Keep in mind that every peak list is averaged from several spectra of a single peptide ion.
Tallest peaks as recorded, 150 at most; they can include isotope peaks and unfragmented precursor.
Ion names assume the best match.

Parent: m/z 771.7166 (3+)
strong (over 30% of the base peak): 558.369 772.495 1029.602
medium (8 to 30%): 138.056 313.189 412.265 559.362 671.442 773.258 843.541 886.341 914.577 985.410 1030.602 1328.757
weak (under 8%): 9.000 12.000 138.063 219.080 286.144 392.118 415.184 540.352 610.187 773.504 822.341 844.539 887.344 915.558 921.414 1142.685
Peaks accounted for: y5 558.369; y6 +I 671.442; y8 +AT 843.541; y9 +A 914.577; y10 +D 1029.602; y11 +I 1142.685; y13 +GE 1328.757; b2 +AM(+15.99) 219.080; b5 +M(+15.99)DE 610.187; b7 +YL 886.341; b8 +V 985.410; y5-H2O 540.352; b7-CH4SO 822.341; b8-CH4SO 921.414; internal VGE 286.144; internal PSK 313.189; internal M(+15.99)DE 392.118; internal PSKV 412.265; internal GEID 415.184; y5 isotope 559.362; y8 isotope 844.539; b7 isotope 887.344; y10 isotope 1030.602
Rank 1: AM(+15.99)M(+15.99)DEYLVGEIDAATIPSKVK, 99%
Mods: oxidation on M2 and oxidation on M3
Chemical formula: C100H165N23O35S2
Calculated mass: 2312.1280 Da
Bond coverage: 10 of 20

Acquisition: The sample material stems from Zea mays. MS2 fragmentation method: CID.